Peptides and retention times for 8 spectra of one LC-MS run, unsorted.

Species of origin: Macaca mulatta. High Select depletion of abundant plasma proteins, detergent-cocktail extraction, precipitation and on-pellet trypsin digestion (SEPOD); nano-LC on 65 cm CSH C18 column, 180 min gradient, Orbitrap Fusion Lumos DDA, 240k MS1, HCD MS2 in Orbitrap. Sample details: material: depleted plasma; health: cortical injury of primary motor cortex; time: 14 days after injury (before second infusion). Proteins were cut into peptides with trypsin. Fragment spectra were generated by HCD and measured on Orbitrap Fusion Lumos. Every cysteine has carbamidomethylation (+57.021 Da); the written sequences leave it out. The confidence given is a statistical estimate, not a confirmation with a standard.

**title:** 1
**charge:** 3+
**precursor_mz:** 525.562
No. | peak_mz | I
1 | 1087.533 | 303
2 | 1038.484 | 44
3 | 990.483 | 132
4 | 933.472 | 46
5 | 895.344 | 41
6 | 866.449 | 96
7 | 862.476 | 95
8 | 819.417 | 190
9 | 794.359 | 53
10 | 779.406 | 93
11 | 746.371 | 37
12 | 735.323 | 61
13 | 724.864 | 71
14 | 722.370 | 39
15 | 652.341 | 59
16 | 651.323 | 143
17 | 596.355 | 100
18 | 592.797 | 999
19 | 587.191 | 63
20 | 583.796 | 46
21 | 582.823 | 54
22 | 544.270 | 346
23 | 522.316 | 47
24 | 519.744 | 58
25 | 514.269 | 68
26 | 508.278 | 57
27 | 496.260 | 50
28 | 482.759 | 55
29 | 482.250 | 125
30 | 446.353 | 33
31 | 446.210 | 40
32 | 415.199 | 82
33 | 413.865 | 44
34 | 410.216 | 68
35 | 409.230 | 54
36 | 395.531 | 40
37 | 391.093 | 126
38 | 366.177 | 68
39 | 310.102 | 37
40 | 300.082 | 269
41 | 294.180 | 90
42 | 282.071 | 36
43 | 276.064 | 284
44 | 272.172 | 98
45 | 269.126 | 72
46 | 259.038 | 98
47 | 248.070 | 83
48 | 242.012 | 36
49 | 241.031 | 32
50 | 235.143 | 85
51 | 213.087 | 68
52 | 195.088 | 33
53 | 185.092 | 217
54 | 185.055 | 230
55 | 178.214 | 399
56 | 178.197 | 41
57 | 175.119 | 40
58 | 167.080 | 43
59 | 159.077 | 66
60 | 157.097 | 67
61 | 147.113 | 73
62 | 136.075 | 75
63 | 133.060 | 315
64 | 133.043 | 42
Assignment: DCDPPGNPAHGYFK 99%
Fragment assignments: imm(C(cam)) 133.043 | imm(Y) 136.075 | y1 147.113 | int. DP-CO 185.092 | int. HG 195.088 | int. DP 213.087 | a2 248.070 | int. PGN 269.126 | b2 276.064 | y2 294.180 | int. PPGN 366.177 | b3 391.093 | y11(3+) 395.531 | y7(2+) 410.216 | y4 514.269 | y10(2+) 544.270 | y11(2+) 592.797 | y5 651.323 | y6 722.370 | y7 819.417 | y8 933.472 | y9 990.483 | y10 1087.533
Retention time: 40.6 min

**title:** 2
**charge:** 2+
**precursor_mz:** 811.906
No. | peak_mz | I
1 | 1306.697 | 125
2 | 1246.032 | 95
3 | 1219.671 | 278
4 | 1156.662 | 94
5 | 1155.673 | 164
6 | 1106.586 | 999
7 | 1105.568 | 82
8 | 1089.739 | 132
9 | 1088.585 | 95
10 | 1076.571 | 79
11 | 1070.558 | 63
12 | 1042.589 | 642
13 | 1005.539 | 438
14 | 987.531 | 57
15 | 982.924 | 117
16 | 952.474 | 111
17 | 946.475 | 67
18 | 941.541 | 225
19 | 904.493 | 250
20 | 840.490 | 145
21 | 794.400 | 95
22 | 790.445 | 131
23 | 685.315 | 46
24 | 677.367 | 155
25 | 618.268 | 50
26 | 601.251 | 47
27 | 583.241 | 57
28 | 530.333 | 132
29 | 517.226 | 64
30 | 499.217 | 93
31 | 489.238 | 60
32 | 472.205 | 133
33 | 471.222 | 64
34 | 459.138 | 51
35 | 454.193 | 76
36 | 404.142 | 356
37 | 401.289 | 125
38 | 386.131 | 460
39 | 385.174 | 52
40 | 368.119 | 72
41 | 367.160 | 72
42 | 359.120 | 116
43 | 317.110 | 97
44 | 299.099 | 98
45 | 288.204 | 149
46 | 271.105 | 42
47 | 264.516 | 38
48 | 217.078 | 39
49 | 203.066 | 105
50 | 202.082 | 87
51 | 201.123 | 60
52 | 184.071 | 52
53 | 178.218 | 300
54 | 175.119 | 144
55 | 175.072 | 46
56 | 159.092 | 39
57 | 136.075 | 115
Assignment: DSNSLTTNIM[+15.9949]EILR 99%
Fragment assignments: a2 175.072 | y1 175.119 | int. SN-H2O 184.071 | int. SL 201.123 | int. SN 202.082 | b2 203.066 | y2 288.204 | b3-H2O 299.099 | b3 317.110 | b4-H2O 386.131 | y3 401.289 | b4 404.142 | b5-H2O 499.217 | b5 517.226 | y4 530.333 | b6-NH3 601.251 | b6 618.268 | y5 677.367 | y6 790.445 | y7-CH4SO 840.490 | y7 904.493 | y8-CH4SO 941.541 | y8-H2O 987.531 | y8 1005.539 | y9-CH4SO 1042.589 | y9-H2O 1088.585 | y9 1106.586 | y10-CH4SO 1155.673 | y10 1219.671 | y11 1306.697
Retention time: 141.2 min

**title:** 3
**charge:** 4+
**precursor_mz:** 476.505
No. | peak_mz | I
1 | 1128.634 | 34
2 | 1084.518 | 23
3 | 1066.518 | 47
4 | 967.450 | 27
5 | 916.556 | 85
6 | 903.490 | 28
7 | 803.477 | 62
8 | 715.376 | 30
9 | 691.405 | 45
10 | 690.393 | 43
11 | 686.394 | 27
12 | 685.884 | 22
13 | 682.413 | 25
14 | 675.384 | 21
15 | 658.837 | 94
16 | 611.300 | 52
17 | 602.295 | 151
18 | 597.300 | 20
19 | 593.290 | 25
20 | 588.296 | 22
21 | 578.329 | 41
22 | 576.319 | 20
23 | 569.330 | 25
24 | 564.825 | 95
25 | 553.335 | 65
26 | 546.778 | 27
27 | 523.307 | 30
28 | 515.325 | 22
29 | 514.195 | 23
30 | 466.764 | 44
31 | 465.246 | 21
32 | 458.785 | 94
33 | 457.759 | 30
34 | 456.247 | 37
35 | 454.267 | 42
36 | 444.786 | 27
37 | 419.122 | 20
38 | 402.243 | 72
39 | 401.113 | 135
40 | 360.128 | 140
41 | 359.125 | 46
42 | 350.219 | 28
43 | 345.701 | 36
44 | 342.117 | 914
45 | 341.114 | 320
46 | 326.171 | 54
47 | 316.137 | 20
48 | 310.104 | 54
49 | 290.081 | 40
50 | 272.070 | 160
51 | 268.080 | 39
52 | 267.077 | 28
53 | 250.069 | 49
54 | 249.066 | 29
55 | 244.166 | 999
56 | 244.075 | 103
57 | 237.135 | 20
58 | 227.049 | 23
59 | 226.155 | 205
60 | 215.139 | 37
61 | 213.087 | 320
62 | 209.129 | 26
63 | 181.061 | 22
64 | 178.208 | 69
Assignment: ECELPKIDVHLLPDPK 99%
Fragment assignments: y2-H2O 226.155 | y2 244.166 | b2-H2O 272.070 | b2 290.081 | int. LPD 326.171 | int. VHL 350.219 | b3-H2O 401.113 | b3 419.122 | int. PKID 454.267 | y4 456.247 | int. IDVH 465.246 | b4-H2O 514.195 | int. PKIDV 553.335 | y10-H2O(2+) 564.825 | y5 569.330 | b10-H2O(2+) 602.295 | b10(2+) 611.300 | b11-H2O(2+) 658.837 | y6 682.413 | y12(2+) 686.394 | int. PKIDVH 690.393 | b12-H2O(2+) 715.376 | b8-H2O 967.450 | b9-H2O 1066.518 | y10-H2O 1128.634
Retention time: 95.2 min

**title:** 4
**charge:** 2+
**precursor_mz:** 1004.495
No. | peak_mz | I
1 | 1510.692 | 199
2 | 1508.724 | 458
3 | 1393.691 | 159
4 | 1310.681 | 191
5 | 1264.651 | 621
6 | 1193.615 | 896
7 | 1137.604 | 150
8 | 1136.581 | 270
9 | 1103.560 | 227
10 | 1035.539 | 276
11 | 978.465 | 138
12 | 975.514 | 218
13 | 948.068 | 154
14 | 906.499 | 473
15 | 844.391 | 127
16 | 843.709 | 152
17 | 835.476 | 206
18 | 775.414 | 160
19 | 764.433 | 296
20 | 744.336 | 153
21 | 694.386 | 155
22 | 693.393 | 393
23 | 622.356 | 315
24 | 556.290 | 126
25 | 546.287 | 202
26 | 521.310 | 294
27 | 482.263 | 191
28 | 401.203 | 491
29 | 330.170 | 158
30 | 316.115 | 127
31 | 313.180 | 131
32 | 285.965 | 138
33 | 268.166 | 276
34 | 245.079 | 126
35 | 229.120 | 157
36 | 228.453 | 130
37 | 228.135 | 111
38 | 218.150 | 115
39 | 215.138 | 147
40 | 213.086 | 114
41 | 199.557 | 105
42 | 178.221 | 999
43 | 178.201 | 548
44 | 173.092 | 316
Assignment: ATLDVDEAGTEAAAATGFAVK 99%
Fragment assignments: b2 173.092 | int. TL 215.138 | int. LD 229.120 | int. DE 245.079 | b3-H2O 268.166 | int. DEA 316.115 | b4 401.203 | b5-H2O 482.263 | y5 521.310 | y6 622.356 | y7 693.393 | b7 744.336 | y8 764.433 | y9 835.476 | y10 906.499 | y11 1035.539 | y12 1136.581 | y13 1193.615 | y14 1264.651 | y15 1393.691 | y16 1508.724
Retention time: 101.1 min

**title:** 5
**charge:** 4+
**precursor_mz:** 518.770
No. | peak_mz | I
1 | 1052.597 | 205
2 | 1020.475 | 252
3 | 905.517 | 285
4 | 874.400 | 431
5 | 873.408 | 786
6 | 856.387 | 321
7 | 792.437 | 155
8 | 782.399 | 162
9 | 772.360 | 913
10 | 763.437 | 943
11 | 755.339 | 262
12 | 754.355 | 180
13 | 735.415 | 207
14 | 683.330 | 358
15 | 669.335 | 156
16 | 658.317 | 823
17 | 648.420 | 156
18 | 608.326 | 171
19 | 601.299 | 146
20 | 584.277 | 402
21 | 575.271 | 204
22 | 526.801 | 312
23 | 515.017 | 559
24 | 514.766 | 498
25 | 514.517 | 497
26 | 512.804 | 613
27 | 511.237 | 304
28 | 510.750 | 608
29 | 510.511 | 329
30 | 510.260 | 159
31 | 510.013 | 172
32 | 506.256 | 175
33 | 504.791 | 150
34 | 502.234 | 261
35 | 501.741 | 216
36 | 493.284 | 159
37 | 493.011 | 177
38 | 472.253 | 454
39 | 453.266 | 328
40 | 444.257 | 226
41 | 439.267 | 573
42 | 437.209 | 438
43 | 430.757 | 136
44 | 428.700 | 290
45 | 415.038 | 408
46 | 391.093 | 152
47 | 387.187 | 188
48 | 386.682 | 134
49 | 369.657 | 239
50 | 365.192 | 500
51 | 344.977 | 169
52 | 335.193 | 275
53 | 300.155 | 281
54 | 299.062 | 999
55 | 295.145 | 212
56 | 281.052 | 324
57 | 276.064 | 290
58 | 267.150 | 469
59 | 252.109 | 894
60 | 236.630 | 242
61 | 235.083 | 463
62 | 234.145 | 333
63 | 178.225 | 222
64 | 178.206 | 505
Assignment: NHLKLEGLFFTNGEHTSK 99%
Fragment assignments: y2 234.145 | b2-NH3 235.083 | y4(2+) 236.630 | b2 252.109 | int. FF-CO 267.150 | int. FF 295.145 | int. LEG 300.155 | y3 335.193 | b3 365.192 | y7(2+) 386.682 | y8-NH3(2+) 428.700 | y8(2+) 437.209 | b8-H2O(2+) 444.257 | b8(2+) 453.266 | y4 472.253 | b4 493.284 | y9-H2O(2+) 501.741 | y9-NH3(2+) 502.234 | y9(2+) 510.750 | p-NH3(4+) 514.517 | p-NH3(4+) iso1 514.766 | p-NH3(4+) iso2 515.017 | b9(2+) 526.801 | y10-H2O(2+) 575.271 | y10(2+) 584.277 | y5 601.299 | y6 658.317 | y12(2+) 669.335 | b6 735.415 | y7-H2O 754.355 | y7-NH3 755.339 | y7 772.360 | b7 792.437 | y8-NH3 856.387 | y8 873.408 | b8 905.517 | y9 1020.475 | b9 1052.597
Retention time: 65.7 min

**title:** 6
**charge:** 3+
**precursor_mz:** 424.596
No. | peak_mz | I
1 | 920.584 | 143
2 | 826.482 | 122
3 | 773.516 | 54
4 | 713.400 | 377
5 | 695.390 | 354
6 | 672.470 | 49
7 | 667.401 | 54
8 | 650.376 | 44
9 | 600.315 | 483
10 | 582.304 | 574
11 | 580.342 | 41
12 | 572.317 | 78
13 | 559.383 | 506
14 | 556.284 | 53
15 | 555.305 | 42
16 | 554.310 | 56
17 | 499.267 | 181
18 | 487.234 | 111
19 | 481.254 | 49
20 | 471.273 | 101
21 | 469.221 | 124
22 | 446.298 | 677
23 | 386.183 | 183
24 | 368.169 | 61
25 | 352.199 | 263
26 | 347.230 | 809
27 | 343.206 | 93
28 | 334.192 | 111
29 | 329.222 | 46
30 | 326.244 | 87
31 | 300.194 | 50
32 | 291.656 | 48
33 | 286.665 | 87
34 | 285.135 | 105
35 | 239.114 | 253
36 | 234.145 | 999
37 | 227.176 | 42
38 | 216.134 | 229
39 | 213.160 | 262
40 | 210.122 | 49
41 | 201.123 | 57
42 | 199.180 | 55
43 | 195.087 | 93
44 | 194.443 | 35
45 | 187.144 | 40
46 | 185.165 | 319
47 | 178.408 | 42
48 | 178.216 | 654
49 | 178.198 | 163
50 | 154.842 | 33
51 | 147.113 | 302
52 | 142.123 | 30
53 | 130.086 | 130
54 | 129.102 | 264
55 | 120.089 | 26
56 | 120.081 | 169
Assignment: ITHFTILVLSK 99%
Fragment assignments: imm(F) 120.081 | y1-H2O 129.102 | y1-NH3 130.086 | y1 147.113 | int. LV-CO 185.165 | a2 187.144 | int. IL-CO 199.180 | int. LS 201.123 | int. LV 213.160 | y2-H2O 216.134 | int. IL 227.176 | y2 234.145 | int. TH 239.114 | int. HF 285.135 | b5-H2O(2+) 291.656 | int. VLS 300.194 | int. ILV 326.244 | y3-H2O 329.222 | b3-H2O 334.192 | y3 347.230 | b3 352.199 | int. THF-H2O 368.169 | int. THF 386.183 | y4 446.298 | a4 471.273 | b4-H2O 481.254 | int. THFT 487.234 | b4 499.267 | y5 559.383 | a5 572.317 | b5-H2O 582.304 | b5 600.315 | y6 672.470 | b6-H2O 695.390 | b6 713.400 | y7 773.516 | b7 826.482 | y8 920.584
Retention time: 91.2 min

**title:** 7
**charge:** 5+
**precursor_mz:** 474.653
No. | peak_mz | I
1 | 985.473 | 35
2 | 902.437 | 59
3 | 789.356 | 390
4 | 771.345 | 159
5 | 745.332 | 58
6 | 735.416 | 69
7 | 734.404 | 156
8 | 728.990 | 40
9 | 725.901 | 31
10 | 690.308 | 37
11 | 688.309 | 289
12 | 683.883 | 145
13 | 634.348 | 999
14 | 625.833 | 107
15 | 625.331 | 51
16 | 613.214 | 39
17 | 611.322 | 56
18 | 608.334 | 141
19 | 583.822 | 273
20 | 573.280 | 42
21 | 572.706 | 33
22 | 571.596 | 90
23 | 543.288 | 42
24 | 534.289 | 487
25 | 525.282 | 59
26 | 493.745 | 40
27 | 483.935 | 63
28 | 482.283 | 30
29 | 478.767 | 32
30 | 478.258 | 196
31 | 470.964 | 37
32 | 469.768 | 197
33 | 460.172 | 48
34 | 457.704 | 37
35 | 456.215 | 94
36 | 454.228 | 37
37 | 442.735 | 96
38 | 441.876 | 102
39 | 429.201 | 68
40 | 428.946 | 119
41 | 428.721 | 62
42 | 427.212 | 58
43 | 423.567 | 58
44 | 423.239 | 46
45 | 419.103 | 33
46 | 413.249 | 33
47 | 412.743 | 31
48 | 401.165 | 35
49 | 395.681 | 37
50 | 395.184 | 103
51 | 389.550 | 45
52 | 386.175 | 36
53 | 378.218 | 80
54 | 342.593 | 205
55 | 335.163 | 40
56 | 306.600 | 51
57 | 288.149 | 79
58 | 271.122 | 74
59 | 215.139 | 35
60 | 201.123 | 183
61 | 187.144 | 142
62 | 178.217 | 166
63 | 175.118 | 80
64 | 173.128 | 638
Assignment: MRPSTDTITVTVENSHGLRVR 99%
Fragment assignments: int. TV-CO 173.128 | y1 175.118 | int. TI-CO 187.144 | int. TV 201.123 | int. TI 215.139 | b2-NH3 271.122 | b2 288.149 | b7-H2O(2+) 386.175 | y10(3+) 389.550 | b7(2+) 395.184 | int. PSTD 401.165 | y7(2+) 412.743 | y7(2+) iso1 413.249 | y11(3+) 423.239 | b4-H2O 454.228 | y8(2+) 469.768 | y9-H2O(2+) 525.282 | y9(2+) 534.289 | b5 573.280 | y10(2+) 583.822 | y11-H2O(2+) 625.331 | y11-NH3(2+) 625.833 | y11(2+) 634.348 | y12(2+) 683.883 | b6 688.309 | y13-NH3(2+) 725.901 | y13(2+) 734.404 | b7-H2O 771.345 | b7 789.356 | b8 902.437 | b9-H2O 985.473
Retention time: 56.6 min

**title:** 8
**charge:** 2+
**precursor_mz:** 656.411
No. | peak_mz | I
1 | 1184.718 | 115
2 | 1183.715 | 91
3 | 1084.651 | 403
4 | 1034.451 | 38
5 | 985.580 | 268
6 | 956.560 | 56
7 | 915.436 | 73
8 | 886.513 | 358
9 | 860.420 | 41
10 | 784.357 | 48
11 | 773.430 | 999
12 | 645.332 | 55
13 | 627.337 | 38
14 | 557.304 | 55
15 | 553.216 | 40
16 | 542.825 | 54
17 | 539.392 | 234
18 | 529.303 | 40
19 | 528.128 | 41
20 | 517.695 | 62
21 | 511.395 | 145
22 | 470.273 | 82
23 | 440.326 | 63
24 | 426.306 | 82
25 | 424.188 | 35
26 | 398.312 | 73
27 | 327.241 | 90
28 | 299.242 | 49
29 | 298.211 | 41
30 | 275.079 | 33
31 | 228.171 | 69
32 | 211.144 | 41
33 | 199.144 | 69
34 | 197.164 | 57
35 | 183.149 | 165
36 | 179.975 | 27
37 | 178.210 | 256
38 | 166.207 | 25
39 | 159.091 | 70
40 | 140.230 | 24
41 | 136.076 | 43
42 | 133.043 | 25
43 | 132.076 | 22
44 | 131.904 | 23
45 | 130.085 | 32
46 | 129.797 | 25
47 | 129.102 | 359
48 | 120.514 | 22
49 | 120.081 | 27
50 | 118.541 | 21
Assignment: KVVVLPFPREK 99%
Fragment assignments: imm(F) 120.081 | y1-H2O 129.102 | y1-NH3 130.085 | int. VV 199.144 | b2-NH3 211.144 | b2 228.171 | int. VVV 298.211 | a3 299.242 | b3 327.241 | a4 398.312 | b4 426.306 | a5 511.395 | y4 529.303 | b5 539.392 | y9(2+) 542.825 | y6 773.430 | y7 886.513 | y8 985.580 | y9 1084.651 | y10 1183.715 | y10 iso1 1184.718
Retention time: 53.4 min